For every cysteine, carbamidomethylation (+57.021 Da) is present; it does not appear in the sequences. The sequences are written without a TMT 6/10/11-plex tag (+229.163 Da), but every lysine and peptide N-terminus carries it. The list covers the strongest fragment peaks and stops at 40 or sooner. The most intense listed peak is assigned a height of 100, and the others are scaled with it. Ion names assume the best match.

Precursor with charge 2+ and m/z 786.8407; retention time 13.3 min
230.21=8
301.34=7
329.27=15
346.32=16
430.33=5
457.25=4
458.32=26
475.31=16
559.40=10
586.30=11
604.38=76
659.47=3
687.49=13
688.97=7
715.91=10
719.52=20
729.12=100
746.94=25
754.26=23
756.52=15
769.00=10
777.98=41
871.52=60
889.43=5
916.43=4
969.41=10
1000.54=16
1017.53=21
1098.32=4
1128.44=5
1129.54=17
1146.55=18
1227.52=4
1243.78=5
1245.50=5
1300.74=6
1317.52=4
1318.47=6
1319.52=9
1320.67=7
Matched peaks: 346.32 (y3 +NGR), 475.31 (y4 +E), 604.38 (y5 +E), 719.52 (y6 +D), 329.27 (b1 +V), 458.32 (b2 +E), 559.40 (b3 +T), 687.49 (b4 +Q), 969.41 (b6 +S[+79.9663]D), 457.25 (y4-H2O), 586.30 (y5-H2O), 916.43 (y8-H3PO4), 1017.53 (y9-H3PO4), 1146.55 (y10-H3PO4), 756.52 (b5-H3PO4), 871.52 (b6-H3PO4), 1000.54 (b7-H3PO4), 1129.54 (b8-H3PO4), 1243.78 (b9-H3PO4), 1300.74 (b10-H3PO4), 301.34 (a1), 430.33 (a2), 659.47 (a4), 777.98 (precursor-H2O^2)
Best match: VETQS[+79.9663]DEENGR
Estimated probability: 99%
Molecular formula: C56[13C]4H99N17[15N]O29P
Precursor mass error: +0.1 ppm
Bond coverage: 8 of 10
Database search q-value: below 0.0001
Protein match: DNA-binding protein Ikaros (IKZF1, Q13422)
Residues: 59-69
Organism: Homo sapiens
Measured neutral mass: 1571.667 Da
Residues whose order the peaks leave open: N9-R11

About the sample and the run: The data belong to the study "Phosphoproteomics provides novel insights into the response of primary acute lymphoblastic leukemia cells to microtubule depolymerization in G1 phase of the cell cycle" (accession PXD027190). Species sampled: Homo sapiens. Digest: trypsin. Instrument used: Orbitrap Fusion Lumos. The fragment scans are low resolution (about ±0.5 m/z).